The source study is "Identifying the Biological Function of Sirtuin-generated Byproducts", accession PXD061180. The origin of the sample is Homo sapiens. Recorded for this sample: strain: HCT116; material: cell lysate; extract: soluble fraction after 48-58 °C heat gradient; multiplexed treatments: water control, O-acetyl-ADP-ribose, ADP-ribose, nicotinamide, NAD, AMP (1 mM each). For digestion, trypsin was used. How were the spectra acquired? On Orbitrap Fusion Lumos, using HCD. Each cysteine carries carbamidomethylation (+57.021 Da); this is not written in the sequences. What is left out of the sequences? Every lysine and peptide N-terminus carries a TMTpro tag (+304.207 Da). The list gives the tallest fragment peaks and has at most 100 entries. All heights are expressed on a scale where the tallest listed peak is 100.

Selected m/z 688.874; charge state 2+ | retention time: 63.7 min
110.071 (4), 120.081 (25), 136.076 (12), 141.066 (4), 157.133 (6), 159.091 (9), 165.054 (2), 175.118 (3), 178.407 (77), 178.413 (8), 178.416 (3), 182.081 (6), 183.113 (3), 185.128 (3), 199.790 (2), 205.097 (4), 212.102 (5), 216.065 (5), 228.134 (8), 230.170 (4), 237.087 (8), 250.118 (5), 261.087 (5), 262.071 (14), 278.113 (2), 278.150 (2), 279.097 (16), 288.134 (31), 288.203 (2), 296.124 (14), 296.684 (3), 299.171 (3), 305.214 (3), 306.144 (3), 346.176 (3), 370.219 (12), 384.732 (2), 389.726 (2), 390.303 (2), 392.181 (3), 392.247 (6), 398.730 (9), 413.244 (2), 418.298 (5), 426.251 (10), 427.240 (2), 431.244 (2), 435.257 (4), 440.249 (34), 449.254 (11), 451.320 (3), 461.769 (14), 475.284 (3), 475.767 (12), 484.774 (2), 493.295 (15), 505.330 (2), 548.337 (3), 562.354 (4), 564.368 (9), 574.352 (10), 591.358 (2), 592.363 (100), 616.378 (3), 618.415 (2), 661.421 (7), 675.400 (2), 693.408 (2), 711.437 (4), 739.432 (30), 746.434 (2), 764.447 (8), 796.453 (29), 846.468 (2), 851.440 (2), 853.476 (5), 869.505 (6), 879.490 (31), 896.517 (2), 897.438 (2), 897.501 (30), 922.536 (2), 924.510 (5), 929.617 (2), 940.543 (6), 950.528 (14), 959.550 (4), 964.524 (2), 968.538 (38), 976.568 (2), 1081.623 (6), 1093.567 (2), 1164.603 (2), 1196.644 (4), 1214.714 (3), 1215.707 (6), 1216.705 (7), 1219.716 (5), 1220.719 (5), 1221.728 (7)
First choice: STVFGTALNY (prob. 0.99)
Calculated mass: 1375.7308 Da; Explained intensity: 54%; Bond coverage: 9 of 9; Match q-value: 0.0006; Species: Homo sapiens; Precursor neutral mass: 1375.733 Da; Termini: one end was not made by the enzyme
Fragment ions:
| m/z | ion |
|---|---|
| 182.081 | y1 |
| 296.124 | y2 |
| 392.247 | b1 |
| 493.295 | b2 |
| 592.363 | b3 |
| 739.432 | b4 |
| 796.453 | b5 |
| 897.501 | b6 |
| 968.538 | b7 |
| 1081.623 | b8 |
| 278.113 | y2-H2O |
| 279.097 | y2-NH3 |
| 392.181 | y3-NH3 |
| 475.284 | b2-H2O |
| 574.352 | b3-H2O |
| 879.490 | b6-H2O |
| 950.528 | b7-H2O |
| 564.368 | a3 |
| 711.437 | a4 |
| 869.505 | a6 |
| 940.543 | a7 |
| 157.133 | internal AL-CO |
| 185.128 | internal AL |
| 205.097 | internal FG |
| 228.134 | internal LN |
| 288.134 | internal FGT-H2O |
| 299.171 | internal ALN |
| 306.144 | internal FGT |
| 120.081 | Imm-F |
| 136.076 | Imm-Y |
| 305.214 | intact tag |